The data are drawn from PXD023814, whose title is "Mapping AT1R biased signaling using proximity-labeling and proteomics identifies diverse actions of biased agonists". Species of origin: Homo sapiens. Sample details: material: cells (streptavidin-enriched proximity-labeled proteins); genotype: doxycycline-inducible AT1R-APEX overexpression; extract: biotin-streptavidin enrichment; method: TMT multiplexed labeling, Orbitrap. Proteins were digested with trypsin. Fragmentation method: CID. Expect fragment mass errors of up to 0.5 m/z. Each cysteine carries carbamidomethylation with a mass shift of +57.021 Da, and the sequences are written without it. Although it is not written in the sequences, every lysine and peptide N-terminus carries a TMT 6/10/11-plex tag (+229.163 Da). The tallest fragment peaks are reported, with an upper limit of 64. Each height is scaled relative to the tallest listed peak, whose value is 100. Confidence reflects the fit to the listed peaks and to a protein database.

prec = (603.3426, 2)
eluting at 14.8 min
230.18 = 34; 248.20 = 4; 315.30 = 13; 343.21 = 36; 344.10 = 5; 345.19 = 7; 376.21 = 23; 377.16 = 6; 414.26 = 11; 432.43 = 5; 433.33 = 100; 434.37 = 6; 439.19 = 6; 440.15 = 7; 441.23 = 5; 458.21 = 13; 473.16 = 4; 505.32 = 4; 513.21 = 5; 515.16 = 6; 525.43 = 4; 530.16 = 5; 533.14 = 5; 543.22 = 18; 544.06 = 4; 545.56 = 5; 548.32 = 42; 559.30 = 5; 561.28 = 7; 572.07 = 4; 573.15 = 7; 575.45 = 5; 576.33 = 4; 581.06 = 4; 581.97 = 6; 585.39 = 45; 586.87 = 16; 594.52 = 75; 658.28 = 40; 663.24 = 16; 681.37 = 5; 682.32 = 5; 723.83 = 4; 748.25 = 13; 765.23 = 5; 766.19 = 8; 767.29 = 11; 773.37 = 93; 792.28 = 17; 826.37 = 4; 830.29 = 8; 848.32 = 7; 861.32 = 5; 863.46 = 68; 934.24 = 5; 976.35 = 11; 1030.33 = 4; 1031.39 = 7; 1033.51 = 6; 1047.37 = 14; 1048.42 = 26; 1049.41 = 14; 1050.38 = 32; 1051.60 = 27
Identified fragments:
| m/z | ion |
|---|---|
| 376.21 | y1 +K |
| 433.33 | y2 +G |
| 548.32 | y3 +D |
| 663.24 | y4 +D |
| 792.28 | y5 +E |
| 863.46 | y6 +A |
| 343.21 | b1 +I |
| 414.26 | b2 +A |
| 543.22 | b3 +E |
| 658.28 | b4 +D |
| 773.37 | b5 +D |
| 830.29 | b6 +G |
| 525.43 | b3-18 |
| 315.30 | a1 |
| 594.52 | parent-18^2+ |
| 377.16 | y1 13C |
| 434.37 | y2 13C |
| 544.06 | b3 13C |
ID: IAEDDGK, probability 99%
Modifications: only the fixed ones
Theoretical neutral mass: 1204.6705 Da
Mass error: +0.1 ppm
Matched intensity: 57%
Cleavages seen: 6 of 6
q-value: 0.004
From protein: Dystroglycan 1 (DAG1, Q14118)
Taxon: Homo sapiens
Stretches of unproven order: none